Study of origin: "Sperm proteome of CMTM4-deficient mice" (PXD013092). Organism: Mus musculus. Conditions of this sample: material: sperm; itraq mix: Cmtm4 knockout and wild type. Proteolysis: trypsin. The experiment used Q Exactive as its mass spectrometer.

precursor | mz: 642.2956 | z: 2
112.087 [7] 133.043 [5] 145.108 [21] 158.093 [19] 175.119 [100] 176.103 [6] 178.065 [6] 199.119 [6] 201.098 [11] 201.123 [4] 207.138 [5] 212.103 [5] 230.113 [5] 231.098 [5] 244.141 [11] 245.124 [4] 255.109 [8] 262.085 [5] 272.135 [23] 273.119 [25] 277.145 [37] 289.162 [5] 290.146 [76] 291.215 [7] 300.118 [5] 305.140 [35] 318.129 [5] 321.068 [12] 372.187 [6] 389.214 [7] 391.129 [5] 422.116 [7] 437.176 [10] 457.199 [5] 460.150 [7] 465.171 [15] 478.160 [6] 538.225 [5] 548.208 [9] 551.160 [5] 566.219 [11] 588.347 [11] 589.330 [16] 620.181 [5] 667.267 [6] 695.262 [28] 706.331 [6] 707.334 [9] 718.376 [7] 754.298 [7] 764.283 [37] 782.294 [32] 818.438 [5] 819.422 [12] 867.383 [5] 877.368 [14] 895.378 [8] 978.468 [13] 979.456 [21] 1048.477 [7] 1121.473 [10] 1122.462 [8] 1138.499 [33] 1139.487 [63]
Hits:
#1 (itraq4)-C(cam)C(cam)TESLVN(deam)R	0.98
Molecular formula: C47[13C]3H86N15[15N]O19S2
Precursor mass error: -0.1 ppm
Matched intensity: 69%
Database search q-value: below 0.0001
Explained peaks:
112.087	imm. R-NH3
133.043	imm. C(cam)
145.108	cleaved tag
158.093	y1-NH3+
175.119	y1+
201.123	int. SL
231.098	int. TE
262.085	int. C(cam)T
272.135	y2-H2O+
273.119	y2-NH3+
277.145	a1+
290.146	y2+
300.118	int. TES-H2O
305.140	b1+
318.129	int. TES
372.187	y3-NH3+
389.214	y3+
391.129	int. C(cam)TE
437.176	a2+
465.171	b2+
478.160	int. C(cam)TES
538.225	a3+
548.208	b3-H2O+
566.219	b3+
589.330	y5+
667.267	a4+
695.262	b4+
718.376	y6+
754.298	a5+
764.283	b5-H2O+
782.294	b5+
819.422	y7+
867.383	a6+
877.368	b6-H2O+
895.378	b6+
979.456	y8+